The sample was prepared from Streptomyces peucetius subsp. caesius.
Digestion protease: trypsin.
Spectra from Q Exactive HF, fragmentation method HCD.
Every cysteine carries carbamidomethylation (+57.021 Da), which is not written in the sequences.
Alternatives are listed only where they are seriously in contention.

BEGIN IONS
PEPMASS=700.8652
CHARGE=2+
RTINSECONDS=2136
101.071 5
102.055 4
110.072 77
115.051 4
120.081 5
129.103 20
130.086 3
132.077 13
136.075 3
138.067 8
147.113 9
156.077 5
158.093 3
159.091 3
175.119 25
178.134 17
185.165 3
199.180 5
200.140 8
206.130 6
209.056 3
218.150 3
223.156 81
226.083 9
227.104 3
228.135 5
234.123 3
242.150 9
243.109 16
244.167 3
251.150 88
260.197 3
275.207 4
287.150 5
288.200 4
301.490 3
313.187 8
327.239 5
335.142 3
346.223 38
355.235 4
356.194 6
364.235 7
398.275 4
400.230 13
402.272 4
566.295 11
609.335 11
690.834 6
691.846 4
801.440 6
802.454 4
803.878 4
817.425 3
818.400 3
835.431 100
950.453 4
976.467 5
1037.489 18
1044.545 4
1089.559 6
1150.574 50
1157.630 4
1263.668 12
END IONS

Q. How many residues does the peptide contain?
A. 12 residues.

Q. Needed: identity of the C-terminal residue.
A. Arginine [R].

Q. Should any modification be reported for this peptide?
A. None to report.

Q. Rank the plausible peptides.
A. HLLSDPEYGTLR [0.99]

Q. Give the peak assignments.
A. 102.055: Imm-E | 110.072: Imm-H | 136.075: Imm-Y | 158.093: y1-NH3+ | 175.119: y1+ | 223.156: a2+ | 227.104: int. PE | 251.150: b2+ | 288.200: y2+ | 346.223: b3-H2O+ | 364.235: b3+ | 566.295: b5+ | 609.335: y5+ | 817.425: y7-H2O+ | 818.400: y7-NH3+ | 835.431: y7+ | 950.453: y8+ | 1037.489: y9+ | 1150.574: y10+ | 1263.668: y11+